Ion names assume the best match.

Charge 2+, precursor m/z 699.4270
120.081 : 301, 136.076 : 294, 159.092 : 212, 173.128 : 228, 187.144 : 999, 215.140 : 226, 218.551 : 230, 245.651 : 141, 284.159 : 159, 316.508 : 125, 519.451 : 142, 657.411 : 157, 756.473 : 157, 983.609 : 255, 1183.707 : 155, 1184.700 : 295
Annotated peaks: 657.411 y6; 756.473 y7 +V; 983.609 y10 +GGL; 1183.707 y12 +SL; 215.140 b2 +TI; 284.159 b3-H2O; 187.144 a2
Putative peptide: TISLGGLVQAGLLR [0.90]
PTMs: none
Theoretical neutral mass: 1396.8402 Da
Bond coverage: 4 of 13
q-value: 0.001
Source protein: Hemagluttinin family protein (PROFUN_03654, A0A2P6NSI4)
Protein positions: 565-578
Protein's organism: Planoprotostelium fungivorum
Order not fixed by the main ion series: T1-I2, S3-L4, G5-L7, Q9-R14

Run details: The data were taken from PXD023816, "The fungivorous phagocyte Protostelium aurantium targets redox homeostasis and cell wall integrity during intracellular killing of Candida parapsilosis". The study covers Lodderomyces parapsilosis and Planoprotostelium fungivorum. The sample: material: amoeba trophozoite cytoplasmic granules; medium: 2 mM phosphate buffer with Candida parapsilosis as food; extract: 2% acetic acid extract of membrane pellet, 10 kDa concentrated. Protease used: trypsin. Measurements were performed with Q Exactive HF as the instrument.